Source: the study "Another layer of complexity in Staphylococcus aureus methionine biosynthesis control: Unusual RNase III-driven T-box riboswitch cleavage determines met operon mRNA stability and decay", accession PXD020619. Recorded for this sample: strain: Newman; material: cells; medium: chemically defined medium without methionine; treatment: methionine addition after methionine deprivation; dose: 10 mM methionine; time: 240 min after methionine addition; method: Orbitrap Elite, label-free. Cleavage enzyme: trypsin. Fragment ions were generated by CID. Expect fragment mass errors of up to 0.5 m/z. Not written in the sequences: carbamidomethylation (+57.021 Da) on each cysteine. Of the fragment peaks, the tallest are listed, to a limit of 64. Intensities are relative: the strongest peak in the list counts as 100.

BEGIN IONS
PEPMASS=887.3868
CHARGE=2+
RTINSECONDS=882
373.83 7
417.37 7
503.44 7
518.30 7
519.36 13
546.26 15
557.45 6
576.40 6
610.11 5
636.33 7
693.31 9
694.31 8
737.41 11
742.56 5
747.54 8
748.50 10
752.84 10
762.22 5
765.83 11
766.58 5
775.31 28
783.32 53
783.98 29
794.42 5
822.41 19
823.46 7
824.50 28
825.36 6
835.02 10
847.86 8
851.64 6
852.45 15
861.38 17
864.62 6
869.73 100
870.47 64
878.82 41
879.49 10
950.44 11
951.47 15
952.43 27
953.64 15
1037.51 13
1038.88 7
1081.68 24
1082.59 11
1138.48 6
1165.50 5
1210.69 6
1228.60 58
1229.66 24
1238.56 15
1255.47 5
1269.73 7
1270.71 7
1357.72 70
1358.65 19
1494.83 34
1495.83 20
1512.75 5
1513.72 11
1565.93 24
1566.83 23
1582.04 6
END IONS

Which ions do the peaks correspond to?
1357.72 -> y11 | 1228.60 -> y10 | 783.32 -> y13++ | 878.82 -> prec-H2O++ | 1494.83 -> y12 | 824.50 -> y7 | 952.43 -> y8 | 1229.66 -> y10 M+1 | 1081.68 -> y9 | 1565.93 -> y13 | 1566.83 -> y13 M+1 | 1495.83 -> y12 M+1 | 822.41 -> b7 | 1358.65 -> y11 M+1 | 546.26 -> b5 | 519.36 -> b9++ | 1037.51 -> b9 | 950.44 -> b8 | 737.41 -> y6 | 1082.59 -> y9 M+1 | 693.31 -> b6 | 823.46 -> b7 M+1 | 636.33 -> y5 | 518.30 -> a5 | 417.37 -> b4 | 1269.73 -> b11 | 1270.71 -> b11 M+1 | 1210.69 -> y10-H2O | 1138.48 -> b10 | 825.36 -> y7 M+1 | 794.42 -> a7 | 1512.75 -> b13

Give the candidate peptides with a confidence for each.
AHAHEFEQSTMNESR (near certain, 99%)

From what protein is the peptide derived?
Lipid II isoglutaminyl synthase (glutamine-hydrolyzing) subunit MurT (murT, A0A0H3JUU7), residues 186 to 200.